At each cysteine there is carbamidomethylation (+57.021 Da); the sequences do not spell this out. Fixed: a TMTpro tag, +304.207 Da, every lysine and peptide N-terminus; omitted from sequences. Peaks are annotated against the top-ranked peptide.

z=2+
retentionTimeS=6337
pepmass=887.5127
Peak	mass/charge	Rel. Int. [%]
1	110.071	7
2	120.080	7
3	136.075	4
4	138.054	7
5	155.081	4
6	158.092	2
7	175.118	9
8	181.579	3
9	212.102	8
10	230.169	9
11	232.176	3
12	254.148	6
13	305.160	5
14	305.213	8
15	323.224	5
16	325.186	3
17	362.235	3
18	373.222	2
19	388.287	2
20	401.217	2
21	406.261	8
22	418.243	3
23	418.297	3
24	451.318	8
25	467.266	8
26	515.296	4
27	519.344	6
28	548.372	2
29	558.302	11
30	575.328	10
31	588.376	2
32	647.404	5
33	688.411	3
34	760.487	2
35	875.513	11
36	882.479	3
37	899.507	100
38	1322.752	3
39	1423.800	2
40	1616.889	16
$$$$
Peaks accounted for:
ion	m/z
Imm-F	120.080
int(PG)	155.081
y1-17	158.092
y1	175.118
int(PN)	212.102
int(PGV)	254.148
y2-17	305.160
cleaved tag	305.213
int(PNI)	325.186
int(PGVF)	401.217
b1	406.261
b2	519.344
y5-17	558.302
y5	575.328
b3	647.404
y6	688.411
b4	760.487
b5	875.513
y8-17	882.479
y8	899.507
Call: TLQLDPNIPGVFR (prob. 99%)
PTMs: only the fixed ones; Formula: C75[13C]7H133N19[15N]2O22; Matched intensity: 69%; Organism: Mus musculus; Order not shown by the fragments: P6-N7, P9-F12

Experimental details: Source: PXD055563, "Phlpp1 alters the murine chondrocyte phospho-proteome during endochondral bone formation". Organism of origin: Mus musculus. The sample: material: chondrocytes; extract: total protein (unenriched); fraction: 11. Digest: trypsin. MS/MS acquired on Orbitrap Fusion Lumos.